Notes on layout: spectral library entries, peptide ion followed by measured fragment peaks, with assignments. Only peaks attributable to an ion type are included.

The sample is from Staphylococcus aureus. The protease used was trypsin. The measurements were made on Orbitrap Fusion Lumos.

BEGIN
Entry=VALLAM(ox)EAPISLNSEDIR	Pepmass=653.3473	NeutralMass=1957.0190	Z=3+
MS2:
* 933.464: 100 y8
* 1143.598: 93 y10
* 733.347: 82 y6
* 288.202: 59 y2
* 815.433: 41 b8
* 619.304: 35 y5
* 846.433: 27 y7
* 1126.578: 25 y10-NH3
* 744.397: 22 b7
* 183.149: 20 internal-PI-CO
* 916.437: 20 y8-NH3
* 348.123: 19 internal-AM(ox)E
* 171.112: 18 b2
* 284.196: 16 b3
* 280.165: 12 internal-PIS-H2O
* 173.128: 11 internal-IS-CO
* 419.160: 9 internal-AM(ox)EA
* 277.086: 8 internal-M(ox)E
* 143.117: 8 a2
* 403.232: 7 y3
* 615.351: 7 b6
* 175.118: 7 y1
* 201.123: 6 internal-IS
* 298.175: 6 internal-PIS
* 468.318: 6 b5
* 461.209: 5 internal-LAM(ox)E
* 915.458: 5 y8-H2O
* 829.404: 5 y7-NH3
* 397.281: 5 b4
* 1343.686: 4 y12
* 211.143: 4 internal-PI
* 1214.631: 4 y11
* 572.302: 4 y10++
* 1029.531: 4 y9-NH3
* 751.438: 4 b8-CH4SO
* 298.210: 3 internal-ALL
* 912.480: 3 b9
* 219.079: 3 internal-AM(ox)
* 315.166: 3 internal-SLN
* 797.424: 3 b8-H2O
END
Certainty: almost certain

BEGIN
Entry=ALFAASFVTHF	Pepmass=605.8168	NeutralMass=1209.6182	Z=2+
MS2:
* 808.399: 100 y7
* 157.133: 70 a2
* 120.080: 69 immonium F
* 879.434: 66 y8
* 1026.511: 63 y9
* 303.145: 57 y2
* 185.128: 54 b2
* 404.191: 48 y3
* 737.361: 35 y6
* 219.112: 33 internal-FA
* 332.198: 32 b3
* 191.117: 27 internal-FA-CO
* 650.326: 26 y5
* 239.114: 21 internal-TH
* 166.086: 18 y1
* 503.260: 18 y4
* 290.148: 14 internal-FAA
* 110.071: 7 immonium H
END
Certainty: almost certain

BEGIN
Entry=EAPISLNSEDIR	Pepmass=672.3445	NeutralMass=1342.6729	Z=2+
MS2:
* 933.465: 100 y8
* 1143.598: 36 y10
* 733.348: 25 y6
* 183.149: 22 internal-PI-CO
* 1046.548: 21 y9
* 288.203: 21 y2
* 846.432: 20 y7
* 211.144: 7 internal-PI
* 619.307: 7 y5
* 298.177: 6 internal-PIS
* 916.445: 5 y8-NH3
* 280.166: 5 internal-PIS-H2O
* 280.129: 4 b3-H2O
* 173.092: 4 a2
* 1125.592: 3 y10-H2O
* 201.087: 3 b2
* 716.322: 3 y6-NH3
* 915.460: 3 y8-H2O
* 175.119: 3 y1
* 298.140: 2 b3
* 403.231: 2 y3
* 183.076: 2 b2-H2O
* 201.123: 2 internal-IS
* 532.273: 1 y4
* 480.242: 1 b5-H2O
* 446.154: 1 internal-NSED
* 173.128: 1 internal-IS-CO
END
Certainty: almost certain